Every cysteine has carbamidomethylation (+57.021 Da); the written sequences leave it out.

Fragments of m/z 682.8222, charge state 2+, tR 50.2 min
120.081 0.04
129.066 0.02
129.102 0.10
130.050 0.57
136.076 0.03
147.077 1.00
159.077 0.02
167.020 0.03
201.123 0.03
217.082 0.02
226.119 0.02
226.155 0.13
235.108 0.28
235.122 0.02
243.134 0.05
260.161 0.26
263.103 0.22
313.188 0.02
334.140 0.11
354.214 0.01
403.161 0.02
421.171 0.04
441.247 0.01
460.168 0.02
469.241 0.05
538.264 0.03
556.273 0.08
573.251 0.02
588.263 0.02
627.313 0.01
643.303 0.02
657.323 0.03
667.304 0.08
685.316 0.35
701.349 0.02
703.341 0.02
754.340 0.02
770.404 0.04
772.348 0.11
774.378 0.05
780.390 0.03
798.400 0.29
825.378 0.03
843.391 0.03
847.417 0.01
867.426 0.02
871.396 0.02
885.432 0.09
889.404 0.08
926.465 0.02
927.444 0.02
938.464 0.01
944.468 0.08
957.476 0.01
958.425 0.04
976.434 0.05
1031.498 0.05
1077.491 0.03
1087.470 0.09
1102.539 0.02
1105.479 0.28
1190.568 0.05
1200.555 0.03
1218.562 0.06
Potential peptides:
1) DFASPKGADSELQ | firm
Modifications: none | Elemental formula: C58H89N15O23 | Calculated mass: 1363.6256 Da | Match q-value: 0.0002 | From protein: Mitochondrial import inner membrane translocase subunit (LOC113507331, A0A7E5X0K6) | Protein's organism: Trichoplusia ni | Precursor neutral mass: 1363.630 Da | Order taken from the database: D1-F2, K6-G7
Assigned peaks: 147.077 = y1; 130.050 = y1-NH3; 1105.479 = b11; 235.108 = a2; 260.161 = y2; 263.103 = b2; 226.155 = int(PK); 334.140 = b3; 1087.470 = b11-H2O; 889.404 = b9; 556.273 = int(PKGADS); 944.468 = y9; 1218.562 = b12; 774.378 = b8; 469.241 = int(PKGAD); 1031.498 = y10; 976.434 = b10; 243.134 = y2-NH3; 1190.568 = a12; 958.425 = b10-H2O; 421.171 = b4; 120.081 = Imm-F; 1077.491 = a11; 1200.555 = b12-H2O; 159.077 = int(AS); 926.465 = y9-H2O; 217.082 = int(SE); 1102.539 = y11; 573.251 = y5-H2O; 403.161 = b4-H2O; 129.066 = y1-H2O; 313.188 = int(SPK); 927.444 = y9-NH3; 703.341 = b7; 871.396 = b9-H2O; 847.417 = y8; 354.214 = int(PKGA)

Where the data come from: Organism: Trichoplusia ni. Sample details: strain: High Five cells; material: purified recombinant human UBR4/KCMF1/CALM1 complex with copurified insect proteins; extract: HisTrap affinity and size-exclusion purification. Protein cleavage by Asp-N. Fragment spectra were generated by HCD and measured on Orbitrap Exploris 480.